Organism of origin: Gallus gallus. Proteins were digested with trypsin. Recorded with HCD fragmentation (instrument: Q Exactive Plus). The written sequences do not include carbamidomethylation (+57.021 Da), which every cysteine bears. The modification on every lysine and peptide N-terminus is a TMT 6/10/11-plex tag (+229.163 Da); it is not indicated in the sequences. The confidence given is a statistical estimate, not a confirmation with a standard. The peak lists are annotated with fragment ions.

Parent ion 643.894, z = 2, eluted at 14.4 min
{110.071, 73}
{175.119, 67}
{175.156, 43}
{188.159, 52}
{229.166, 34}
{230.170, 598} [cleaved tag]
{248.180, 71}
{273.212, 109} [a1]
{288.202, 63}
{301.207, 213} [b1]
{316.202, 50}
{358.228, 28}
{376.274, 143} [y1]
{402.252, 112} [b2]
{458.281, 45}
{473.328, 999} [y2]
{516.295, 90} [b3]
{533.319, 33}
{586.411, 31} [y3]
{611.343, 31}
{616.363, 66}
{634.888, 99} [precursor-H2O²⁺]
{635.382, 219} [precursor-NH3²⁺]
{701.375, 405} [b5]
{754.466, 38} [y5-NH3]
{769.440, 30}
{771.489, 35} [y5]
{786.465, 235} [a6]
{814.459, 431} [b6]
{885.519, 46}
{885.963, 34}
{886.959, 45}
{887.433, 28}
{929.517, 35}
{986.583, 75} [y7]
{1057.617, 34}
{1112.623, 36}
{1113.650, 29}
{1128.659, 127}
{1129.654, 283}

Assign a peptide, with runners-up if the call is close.
ATNQGIPK
Probability: 0.99
Could also be: none found

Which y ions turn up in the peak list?
y1, y2, y3, y5 and y7.

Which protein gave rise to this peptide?
Kinetochore-localized astrin/SPAG5 binding protein (KNSTRN, A0A8V0ZVE3), residues 85 to 92; the same sequence is also encoded elsewhere (other genes: 1).

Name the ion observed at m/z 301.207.
The ion b1 gives the peak at m/z 301.207; it corresponds to the first residue (A), charge 1+.